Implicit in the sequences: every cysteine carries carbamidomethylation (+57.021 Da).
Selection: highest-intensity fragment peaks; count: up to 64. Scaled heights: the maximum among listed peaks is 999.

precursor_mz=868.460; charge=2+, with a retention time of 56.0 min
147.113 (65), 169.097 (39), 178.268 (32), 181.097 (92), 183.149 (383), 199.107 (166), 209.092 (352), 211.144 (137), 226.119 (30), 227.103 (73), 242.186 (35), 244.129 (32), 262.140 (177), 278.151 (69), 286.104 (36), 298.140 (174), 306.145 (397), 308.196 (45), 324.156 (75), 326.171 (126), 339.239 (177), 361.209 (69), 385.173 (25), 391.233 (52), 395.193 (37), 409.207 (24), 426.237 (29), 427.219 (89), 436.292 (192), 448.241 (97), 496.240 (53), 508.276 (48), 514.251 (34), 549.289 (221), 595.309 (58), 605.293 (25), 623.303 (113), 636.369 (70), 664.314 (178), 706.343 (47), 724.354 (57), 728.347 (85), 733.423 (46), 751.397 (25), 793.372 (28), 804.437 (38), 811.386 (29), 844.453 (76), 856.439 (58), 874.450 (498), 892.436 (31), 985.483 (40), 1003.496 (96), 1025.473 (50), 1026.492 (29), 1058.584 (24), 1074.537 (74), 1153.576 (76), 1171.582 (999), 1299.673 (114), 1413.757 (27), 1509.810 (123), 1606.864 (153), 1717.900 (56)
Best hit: EPPLKPAEPIDTSVDK (0.99)
PTMs: none; Calculated mass: 1734.9040 Da; Explained intensity: 85%; Bonds covered: 14 of 15; From protein: Inorganic pyrophosphatase (g.23626, A0A1B6EPR7)
Interpreted peaks: y11 = 1171.582, y8 = 874.450, b3-H2O = 306.145, int(PL-CO) = 183.149, b2-H2O = 209.092, y5 = 549.289, int(PPLK) = 436.292, y6 = 664.314, y2 = 262.140, int(PLK) = 339.239, int(PAE) = 298.140, a2 = 199.107, y15 = 1606.864, int(PL) = 211.144, int(PID) = 326.171, y14 = 1509.810, y12 = 1299.673, int(PAEPID) = 623.303, y4 = 448.241, y9 = 1003.496, int(PIDT) = 427.219, y11-H2O = 1153.576, b8-H2O = 844.453, b3 = 324.156, y10 = 1074.537, b2 = 227.103, int(PLKPAE) = 636.369, y3 = 361.209, y1 = 147.113, y8-H2O = 856.439, int(PAEPI) = 508.276, b7 = 733.423, int(PPL) = 308.196, y9-H2O = 985.483, int(PA) = 169.097, int(PAEP) = 395.193, int(LK) = 242.186, int(PIDTS) = 514.251, y2-H2O = 244.129, int(KPAE) = 426.237

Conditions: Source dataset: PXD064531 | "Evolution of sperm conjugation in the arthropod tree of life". The sample: organism: Cuerna striata; material: spermatostyles (pooled from several males); extract: SDS-PAGE gel slice, in-gel tryptic digest; fraction: gel slice 4. Protease for the digest: trypsin. The instrument used was Orbitrap Fusion Lumos.